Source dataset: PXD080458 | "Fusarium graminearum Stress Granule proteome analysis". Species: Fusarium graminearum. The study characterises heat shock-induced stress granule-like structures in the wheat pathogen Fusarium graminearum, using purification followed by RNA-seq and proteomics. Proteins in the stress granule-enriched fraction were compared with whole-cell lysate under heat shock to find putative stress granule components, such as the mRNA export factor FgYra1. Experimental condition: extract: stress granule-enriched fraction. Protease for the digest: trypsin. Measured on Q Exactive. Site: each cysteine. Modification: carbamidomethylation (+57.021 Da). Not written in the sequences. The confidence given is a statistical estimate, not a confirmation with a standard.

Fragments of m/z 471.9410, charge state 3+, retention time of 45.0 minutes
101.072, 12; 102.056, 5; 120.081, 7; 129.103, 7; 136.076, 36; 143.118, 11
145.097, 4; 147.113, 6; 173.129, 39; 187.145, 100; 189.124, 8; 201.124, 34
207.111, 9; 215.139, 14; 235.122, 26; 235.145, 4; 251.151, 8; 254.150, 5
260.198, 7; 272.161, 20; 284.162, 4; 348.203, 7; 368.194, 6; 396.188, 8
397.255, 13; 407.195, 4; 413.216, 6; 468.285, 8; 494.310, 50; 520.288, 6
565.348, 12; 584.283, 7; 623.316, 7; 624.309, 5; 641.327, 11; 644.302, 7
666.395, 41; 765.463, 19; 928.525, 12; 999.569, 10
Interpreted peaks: 147.113 [y1 +K] | 260.198 [y2 +L] | 397.255 [y3 +H] | 494.310 [y4 +P] | 565.348 [y5 +A] | 666.395 [y6 +T] | 765.463 [y7 +V] | 928.525 [y8 +Y] | 999.569 [y9 +A] | 215.139 [b2 +TL] | 129.103 [y1-H2O] | 284.162 [b3-H2O] | 468.285 [b5-H2O] | 187.145 [a2] | 173.129 [internal LS-CO] | 201.124 [internal LS] | 235.122 [internal PH] | 251.151 [internal HL] | 254.150 [internal SLA-H2O] | 272.161 [internal SLA] | 348.203 [internal PHL] | 136.076 [imm Y]
Candidate: TLSLAYVTAPHLK [confident, 99%]
Modifications: none; Calculated monoisotopic mass: 1412.8028 Da; Intensity explained: 79%; Cleavages seen: 10 of 12; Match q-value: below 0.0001; Protein match: Probable endonuclease LCL3 (FUG_LOCUS55325, A0A2H3G8M2); Residues: 31-43